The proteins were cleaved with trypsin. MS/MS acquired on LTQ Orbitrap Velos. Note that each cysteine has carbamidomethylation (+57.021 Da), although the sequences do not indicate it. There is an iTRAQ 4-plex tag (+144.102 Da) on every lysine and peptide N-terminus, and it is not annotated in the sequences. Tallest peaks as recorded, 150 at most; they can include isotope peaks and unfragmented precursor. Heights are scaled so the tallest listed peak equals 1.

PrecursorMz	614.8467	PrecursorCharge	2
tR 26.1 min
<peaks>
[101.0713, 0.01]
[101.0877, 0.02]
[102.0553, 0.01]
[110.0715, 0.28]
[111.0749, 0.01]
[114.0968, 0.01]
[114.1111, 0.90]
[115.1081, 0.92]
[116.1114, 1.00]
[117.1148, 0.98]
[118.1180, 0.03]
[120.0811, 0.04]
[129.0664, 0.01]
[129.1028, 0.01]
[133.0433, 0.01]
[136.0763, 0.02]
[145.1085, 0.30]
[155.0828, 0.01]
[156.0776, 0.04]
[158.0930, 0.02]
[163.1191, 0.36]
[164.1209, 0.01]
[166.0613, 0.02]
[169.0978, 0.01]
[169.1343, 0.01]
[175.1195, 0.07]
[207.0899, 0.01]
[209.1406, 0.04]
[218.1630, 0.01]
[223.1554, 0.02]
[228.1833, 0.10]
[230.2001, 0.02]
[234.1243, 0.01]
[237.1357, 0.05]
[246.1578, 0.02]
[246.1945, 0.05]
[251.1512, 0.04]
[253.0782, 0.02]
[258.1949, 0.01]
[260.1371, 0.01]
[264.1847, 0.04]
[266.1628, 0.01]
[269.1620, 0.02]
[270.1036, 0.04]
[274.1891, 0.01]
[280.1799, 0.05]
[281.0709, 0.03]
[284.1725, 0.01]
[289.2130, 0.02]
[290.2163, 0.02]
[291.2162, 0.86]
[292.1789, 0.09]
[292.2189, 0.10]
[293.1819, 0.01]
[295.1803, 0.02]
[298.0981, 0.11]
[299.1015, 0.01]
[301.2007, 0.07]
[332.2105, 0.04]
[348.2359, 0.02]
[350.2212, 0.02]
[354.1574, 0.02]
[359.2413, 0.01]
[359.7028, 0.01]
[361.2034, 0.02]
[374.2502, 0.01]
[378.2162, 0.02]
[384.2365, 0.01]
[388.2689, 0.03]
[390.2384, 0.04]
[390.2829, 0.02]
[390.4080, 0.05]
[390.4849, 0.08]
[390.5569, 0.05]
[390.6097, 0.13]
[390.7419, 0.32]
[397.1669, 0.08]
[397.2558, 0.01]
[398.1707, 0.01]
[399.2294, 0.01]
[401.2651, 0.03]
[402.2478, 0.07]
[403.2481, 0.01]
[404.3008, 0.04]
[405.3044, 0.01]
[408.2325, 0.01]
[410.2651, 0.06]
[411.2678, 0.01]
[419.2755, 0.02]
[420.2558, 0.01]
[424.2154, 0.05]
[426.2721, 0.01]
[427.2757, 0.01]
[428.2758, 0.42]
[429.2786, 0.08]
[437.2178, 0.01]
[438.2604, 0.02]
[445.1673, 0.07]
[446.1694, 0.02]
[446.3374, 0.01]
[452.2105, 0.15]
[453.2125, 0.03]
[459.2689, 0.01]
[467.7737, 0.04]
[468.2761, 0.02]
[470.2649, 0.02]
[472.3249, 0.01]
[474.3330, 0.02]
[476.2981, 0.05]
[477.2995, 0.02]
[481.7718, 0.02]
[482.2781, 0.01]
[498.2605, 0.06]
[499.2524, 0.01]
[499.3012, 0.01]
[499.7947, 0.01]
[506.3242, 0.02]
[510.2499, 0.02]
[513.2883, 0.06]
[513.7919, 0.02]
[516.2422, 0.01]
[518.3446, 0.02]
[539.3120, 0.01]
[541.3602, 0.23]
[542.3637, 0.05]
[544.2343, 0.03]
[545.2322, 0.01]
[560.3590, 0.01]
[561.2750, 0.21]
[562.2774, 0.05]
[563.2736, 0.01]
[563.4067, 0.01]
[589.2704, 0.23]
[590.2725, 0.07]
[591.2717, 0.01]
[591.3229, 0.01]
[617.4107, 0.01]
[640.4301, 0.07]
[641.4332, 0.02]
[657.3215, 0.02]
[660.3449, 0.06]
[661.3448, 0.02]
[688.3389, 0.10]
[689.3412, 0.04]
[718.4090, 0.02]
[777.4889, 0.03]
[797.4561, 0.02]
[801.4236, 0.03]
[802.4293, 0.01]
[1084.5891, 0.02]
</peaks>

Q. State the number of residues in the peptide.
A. 7 residues long.

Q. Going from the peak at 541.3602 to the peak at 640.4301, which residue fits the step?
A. The gap comes to 99.0699. The residue that fits is valine (V), residue mass 99.0684.

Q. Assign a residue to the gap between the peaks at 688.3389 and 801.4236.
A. Observed 113.0847, residue mass 113.0841, matched to leucine or isoleucine (L/I).

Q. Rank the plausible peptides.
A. {"FCHVLHK": "99%"}

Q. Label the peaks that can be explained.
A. immonium H 110.0715 | immonium H isotope 111.0749 | tag reporter 114.1111 | tag reporter 115.1081 | tag reporter 116.1114 | tag reporter 117.1148 | tag reporter isotope 118.1180 | immonium F 120.0811 | immonium C(cam) 133.0433 | tag ion 145.1085 | internal HV-CO 209.1406 | internal LH-CO 223.1554 | internal HV 237.1357 | internal LH 251.1512 | a1 264.1847 | internal CH-CO 270.1036 | y1-NH3 274.1891 | y1 291.2162 | b1 292.1789 | y1 isotope 292.2189 | b1 isotope 293.1819 | internal CH 298.0981 | internal CH isotope 299.1015 | internal HVL 350.2212 | internal CHV 397.1669 | internal CHV isotope 398.1707 | y2-H2O 410.2651 | y2-H2O isotope 411.2678 | a2 424.2154 | y2 428.2758 | y2 isotope 429.2786 | b2 452.2105 | b2 isotope 453.2125 | internal CHVL 510.2499 | y3 541.3602 | y3 isotope 542.3637 | a3 561.2750 | a3 isotope 562.2774 | b3 589.2704 | b3 isotope 590.2725 | b3 2nd isotope 591.2717 | y4 640.4301 | y4 isotope 641.4332 | a4 660.3449 | a4 isotope 661.3448 | b4 688.3389 | b4 isotope 689.3412 | y5 777.4889 | b5 801.4236 | b5 isotope 802.4293

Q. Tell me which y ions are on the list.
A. y1, y2, y3, y4 and y5.

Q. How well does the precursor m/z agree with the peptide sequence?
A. The mass error is -0.1 ppm, as the calculated m/z is 614.8468.

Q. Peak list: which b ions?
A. b1, b2, b3, b4 and b5.